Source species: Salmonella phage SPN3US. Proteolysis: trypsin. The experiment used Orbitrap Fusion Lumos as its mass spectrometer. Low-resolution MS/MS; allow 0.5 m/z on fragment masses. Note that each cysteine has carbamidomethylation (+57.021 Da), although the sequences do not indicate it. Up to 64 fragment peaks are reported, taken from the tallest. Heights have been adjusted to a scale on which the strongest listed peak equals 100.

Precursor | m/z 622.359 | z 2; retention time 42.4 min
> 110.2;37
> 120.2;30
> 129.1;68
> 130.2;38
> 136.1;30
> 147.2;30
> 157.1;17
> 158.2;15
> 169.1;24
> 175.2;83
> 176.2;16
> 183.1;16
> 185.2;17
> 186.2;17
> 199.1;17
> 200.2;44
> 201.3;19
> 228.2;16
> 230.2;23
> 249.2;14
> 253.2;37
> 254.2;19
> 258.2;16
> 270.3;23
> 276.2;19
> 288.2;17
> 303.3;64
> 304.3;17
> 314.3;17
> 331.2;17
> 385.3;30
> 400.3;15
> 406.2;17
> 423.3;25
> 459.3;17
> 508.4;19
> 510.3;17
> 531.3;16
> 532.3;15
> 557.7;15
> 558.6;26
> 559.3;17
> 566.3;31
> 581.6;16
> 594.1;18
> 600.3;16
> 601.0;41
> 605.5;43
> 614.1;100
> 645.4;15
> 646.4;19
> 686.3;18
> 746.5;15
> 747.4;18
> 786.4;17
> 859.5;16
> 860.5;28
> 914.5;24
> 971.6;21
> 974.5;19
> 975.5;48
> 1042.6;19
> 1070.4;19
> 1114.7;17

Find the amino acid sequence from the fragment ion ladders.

The precursor ion (m/z 622.359, charge 2+) has a neutral mass of 1242.703 Da.

y series, read from the C-terminus, beginning at water plus a proton (19.018):
y1 175.2: +156.2 = R
y? 331.2: +156.0 = tentatively R, or G + V, order unknown
y? 459.3: +128.1 = K/Q
y? 558.6: +99.3 = V
y? 645.4: +86.8 = S
y? 746.5: +101.1 = T
y? 859.5: +113.0 = L/I
y? 974.5: +115.0 = D
MH+ minus the last y ion: 269.2 = tentatively L/I + R, order unknown

b ions in order from the N-terminus, measured from a proton (1.007):
b2 270.3: +269.3 = tentatively L/I + R, order unknown
b3 385.3: +115.0 = D
b? 686.3: +301.0 = tentatively D + W, order unknown

So far the sequence reads [gap 269.3]DLTSV(K/Q)[gap 156.0]R, with masses in place of the unread parts. L is written for L/I.

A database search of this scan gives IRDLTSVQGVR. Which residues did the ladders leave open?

IR accounts for the 269.3 gap (calc. 269.185).
GV accounts for the 156.0 gap (calc. 156.090).
The whole peptide comes to 1242.704 Da, against 1242.703 measured.

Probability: 0.99
Fragment annotation: 175.2 (y1) | 331.2 (y3) | 459.3 (y4) | 558.6 (y5) | 645.4 (y6) | 746.5 (y7) | 859.5 (y8) | 974.5 (y9) | 566.3 (y10++) | 270.3 (b2) | 385.3 (b3) | 686.3 (b6) | 157.1 (y1-H2O) | 253.2 (b2-NH3) | 314.3 (y3-NH3 or y6-H2O++)